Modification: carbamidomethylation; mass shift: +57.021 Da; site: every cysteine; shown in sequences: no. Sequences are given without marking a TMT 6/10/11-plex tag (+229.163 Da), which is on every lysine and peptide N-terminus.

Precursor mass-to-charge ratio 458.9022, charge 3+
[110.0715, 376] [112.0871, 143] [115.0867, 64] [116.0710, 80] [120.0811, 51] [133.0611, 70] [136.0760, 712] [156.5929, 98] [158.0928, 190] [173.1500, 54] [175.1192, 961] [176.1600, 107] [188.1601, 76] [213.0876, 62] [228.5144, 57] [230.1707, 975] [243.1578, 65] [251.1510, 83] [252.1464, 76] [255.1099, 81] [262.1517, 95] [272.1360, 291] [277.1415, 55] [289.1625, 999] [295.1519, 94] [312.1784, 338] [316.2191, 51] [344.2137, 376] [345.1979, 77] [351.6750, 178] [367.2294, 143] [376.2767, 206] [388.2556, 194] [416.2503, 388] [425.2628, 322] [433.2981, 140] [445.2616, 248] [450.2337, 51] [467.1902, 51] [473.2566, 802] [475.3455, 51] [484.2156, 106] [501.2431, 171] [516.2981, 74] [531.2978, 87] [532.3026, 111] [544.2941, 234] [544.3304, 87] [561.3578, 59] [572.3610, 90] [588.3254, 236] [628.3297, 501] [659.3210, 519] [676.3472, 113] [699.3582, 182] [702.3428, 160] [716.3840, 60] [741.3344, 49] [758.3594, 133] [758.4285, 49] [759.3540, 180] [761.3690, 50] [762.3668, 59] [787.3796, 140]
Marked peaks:
175.12,y1 +R
312.18,y2 +H
156.59,y2(2+)
425.26,y3 +L
588.33,y4 +Y
716.38,y5 +Q
344.21,b1 +N
473.26,b2 +E
544.29,b3 +A
659.32,b4 +D
787.38,b5 +Q
158.09,y1-NH3
295.15,y2-NH3
699.36,y5-NH3
316.22,a1
445.26,a2
516.30,a3
251.15,int. LH
110.07,immonium H
112.09,immonium R-NH3
136.08,immonium Y
230.17,tag ion
Interpretation: NEADQYLHR - 99%
Formula: C56[13C]4H92N17[15N]O19 | Calculated monoisotopic mass: 1373.6891 Da | Bonds covered: 8 of 8 | Protein: ATP-dependent RNA helicase SUB2 (SUB2, Q07478) | Organism: Saccharomyces cerevisiae | Observed mass: 1373.685 Da | Cleavage: one end was not made by the enzyme | Order not shown by the fragments: none

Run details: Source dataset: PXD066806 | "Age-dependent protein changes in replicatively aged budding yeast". Species sampled: Saccharomyces cerevisiae. The study asks which nuclear proteins change in abundance in the earliest stages of replicative aging in budding yeast. Nuclei from young daughter cells (about 0-2 generations) and moderately aged mother cells (about 6-7 generations) from mini-chemostat aging devices were compared by TMT proteomics, with 5 biological replicates per group multiplexed together. Nuclei isolated with a kit, bead-beaten in urea buffer, reduced, alkylated, methanol/chloroform precipitated, trypsin digested, C18 desalted, TMT labelled and pooled; nano C18 LC, 2 h gradient, Q Exactive HF-X, HCD MS2. Sample details: strain: BY4743 (diploid); material: isolated nuclei. Digestion of the proteins employed trypsin.